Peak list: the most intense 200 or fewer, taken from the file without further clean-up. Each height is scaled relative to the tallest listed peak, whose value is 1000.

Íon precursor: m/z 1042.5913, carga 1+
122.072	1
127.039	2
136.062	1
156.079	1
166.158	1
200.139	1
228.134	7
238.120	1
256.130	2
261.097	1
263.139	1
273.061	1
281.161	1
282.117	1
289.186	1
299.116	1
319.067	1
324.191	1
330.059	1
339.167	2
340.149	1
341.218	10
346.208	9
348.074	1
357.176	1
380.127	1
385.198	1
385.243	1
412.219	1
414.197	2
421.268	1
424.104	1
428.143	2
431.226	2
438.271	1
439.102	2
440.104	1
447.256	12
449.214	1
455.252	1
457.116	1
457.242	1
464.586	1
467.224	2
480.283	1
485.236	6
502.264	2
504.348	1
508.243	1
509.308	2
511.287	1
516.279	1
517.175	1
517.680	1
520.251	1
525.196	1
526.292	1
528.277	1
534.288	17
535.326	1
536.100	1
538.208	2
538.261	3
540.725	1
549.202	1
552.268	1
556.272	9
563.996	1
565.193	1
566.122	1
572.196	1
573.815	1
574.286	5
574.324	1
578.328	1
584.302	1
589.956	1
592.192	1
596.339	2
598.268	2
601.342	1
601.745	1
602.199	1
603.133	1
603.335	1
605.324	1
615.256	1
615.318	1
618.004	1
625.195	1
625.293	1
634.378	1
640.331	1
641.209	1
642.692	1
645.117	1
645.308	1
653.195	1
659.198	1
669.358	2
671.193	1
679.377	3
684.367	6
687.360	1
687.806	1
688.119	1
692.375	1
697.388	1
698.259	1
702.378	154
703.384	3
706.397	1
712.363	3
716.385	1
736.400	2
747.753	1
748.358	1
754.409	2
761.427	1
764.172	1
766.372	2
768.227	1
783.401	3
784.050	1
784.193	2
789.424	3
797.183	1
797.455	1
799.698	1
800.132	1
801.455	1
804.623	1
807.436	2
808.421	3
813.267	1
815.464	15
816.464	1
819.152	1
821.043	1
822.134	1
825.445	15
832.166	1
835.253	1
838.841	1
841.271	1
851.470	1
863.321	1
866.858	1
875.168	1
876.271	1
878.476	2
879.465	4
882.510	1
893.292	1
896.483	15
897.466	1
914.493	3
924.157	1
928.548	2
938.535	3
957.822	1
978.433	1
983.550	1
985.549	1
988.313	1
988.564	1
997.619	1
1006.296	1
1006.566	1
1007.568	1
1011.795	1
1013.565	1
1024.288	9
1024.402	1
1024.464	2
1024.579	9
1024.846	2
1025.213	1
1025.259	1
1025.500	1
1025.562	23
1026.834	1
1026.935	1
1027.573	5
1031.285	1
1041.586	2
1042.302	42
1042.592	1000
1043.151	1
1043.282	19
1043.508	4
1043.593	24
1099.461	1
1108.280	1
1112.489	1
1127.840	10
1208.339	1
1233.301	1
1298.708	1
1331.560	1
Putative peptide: NIIPASTGAAK
Confidence in the match: high
Modifications: none
Molecular formula: C45H79N13O15
Precursor mass error: +2.1 ppm
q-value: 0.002
Neutral mass: 1041.584 Da
Order taken from the database: none
Fragment matches: 289.186 y3, 346.208 y4, 447.256 y5, 534.288 y6, 605.324 y7, 702.378 y8, 815.464 y9, 928.548 y10, 228.134 b2, 341.218 b3, 438.271 b4, 509.308 b5, 596.339 b6, 697.388 b7, 754.409 b8, 825.445 b9, 896.483 b10, 516.279 y6-H2O, 684.367 y8-H2O, 797.455 y9-H2O, 578.328 b6-H2O, 679.377 b7-H2O, 736.400 b8-H2O, 807.436 b9-H2O, 808.421 b9-NH3, 878.476 b10-H2O, 879.465 b10-NH3, 200.139 a2, 1024.579 precursor-H2O, 1025.562 precursor-NH3, 1042.592 precursor, 238.120 int. PAS-H2O, 256.130 int. PAS, 357.176 int. PAST, 414.197 int. PASTG, 485.236 int. PASTGA, 703.384 y8 isotope, 816.464 y9 isotope

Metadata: The sample derives from Homo sapiens. Experimental condition: strain: A375; material: melanoma cells; extract: MHC class I immunopeptides (mild acid elution); method: Orbitrap Astral, data dependent acquisition. Enzyme: none (no digestion step). Spectra were acquired by HCD fragmentation.